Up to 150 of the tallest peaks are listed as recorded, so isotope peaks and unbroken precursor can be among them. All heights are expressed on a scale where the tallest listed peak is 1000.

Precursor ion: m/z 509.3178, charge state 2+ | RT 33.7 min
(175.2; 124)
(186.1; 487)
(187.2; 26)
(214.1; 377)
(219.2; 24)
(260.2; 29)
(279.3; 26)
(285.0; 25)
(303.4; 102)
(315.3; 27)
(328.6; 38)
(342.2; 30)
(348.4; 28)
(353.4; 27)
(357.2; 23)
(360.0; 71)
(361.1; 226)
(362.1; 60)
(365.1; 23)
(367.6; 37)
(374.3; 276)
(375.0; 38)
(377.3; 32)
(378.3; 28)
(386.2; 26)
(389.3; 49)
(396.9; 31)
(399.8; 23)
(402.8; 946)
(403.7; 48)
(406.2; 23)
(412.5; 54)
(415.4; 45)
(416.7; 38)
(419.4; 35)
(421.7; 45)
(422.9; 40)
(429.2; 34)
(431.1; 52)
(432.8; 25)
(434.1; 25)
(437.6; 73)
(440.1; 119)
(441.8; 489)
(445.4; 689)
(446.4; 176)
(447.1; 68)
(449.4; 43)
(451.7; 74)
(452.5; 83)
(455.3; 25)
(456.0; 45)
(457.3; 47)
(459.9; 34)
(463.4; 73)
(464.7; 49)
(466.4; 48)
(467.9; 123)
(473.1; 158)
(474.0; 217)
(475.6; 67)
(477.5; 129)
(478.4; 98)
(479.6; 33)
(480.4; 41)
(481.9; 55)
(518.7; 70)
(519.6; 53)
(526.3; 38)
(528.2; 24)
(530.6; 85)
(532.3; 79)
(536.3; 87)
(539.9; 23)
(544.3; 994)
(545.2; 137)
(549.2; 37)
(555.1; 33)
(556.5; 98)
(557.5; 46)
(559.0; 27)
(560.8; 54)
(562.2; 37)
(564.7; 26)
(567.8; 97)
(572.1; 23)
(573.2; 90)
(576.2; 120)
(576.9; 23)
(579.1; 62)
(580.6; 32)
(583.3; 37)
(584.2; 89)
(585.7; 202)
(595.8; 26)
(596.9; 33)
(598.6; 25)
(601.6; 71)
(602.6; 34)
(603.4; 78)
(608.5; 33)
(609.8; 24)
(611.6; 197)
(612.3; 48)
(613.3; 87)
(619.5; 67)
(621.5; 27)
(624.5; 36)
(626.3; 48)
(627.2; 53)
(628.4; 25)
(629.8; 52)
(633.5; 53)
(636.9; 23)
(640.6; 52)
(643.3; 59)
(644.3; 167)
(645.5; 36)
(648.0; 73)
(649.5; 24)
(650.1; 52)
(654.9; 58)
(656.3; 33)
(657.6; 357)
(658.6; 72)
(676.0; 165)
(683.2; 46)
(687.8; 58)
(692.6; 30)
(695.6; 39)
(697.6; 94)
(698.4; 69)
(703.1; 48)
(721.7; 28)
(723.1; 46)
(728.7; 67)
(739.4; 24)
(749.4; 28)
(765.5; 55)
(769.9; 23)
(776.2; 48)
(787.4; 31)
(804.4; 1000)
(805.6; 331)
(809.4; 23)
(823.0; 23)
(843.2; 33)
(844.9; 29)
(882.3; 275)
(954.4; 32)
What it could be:
#1 [Carbamidomethyl]-GVFIVAAKR [moderate, 65%]
Neutral mass: 1016.621 Da
Assignments: y_7 804.4, y_5 544.3, y_7(2+) 402.8, y_4 445.4, a_2 186.1, b_2 214.1, y_6 657.6, y_7 M+1 805.6, y_3 374.3, b_3 361.1, y_4 M+1 446.4, b_6 644.3, y_5 M+1 545.2, y_1 175.2, y_2 303.4, b_5 573.2, y_8(2+) 452.5, y_6 M+1 658.6, b_3 M+1 362.1

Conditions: This sample is of Mus musculus origin. Recorded for this sample: material: heart ventricle lysate. The protease used was trypsin. Acquired on LTQ Orbitrap Discovery with CID. Low-resolution MS/MS; allow 0.5 m/z on fragment masses.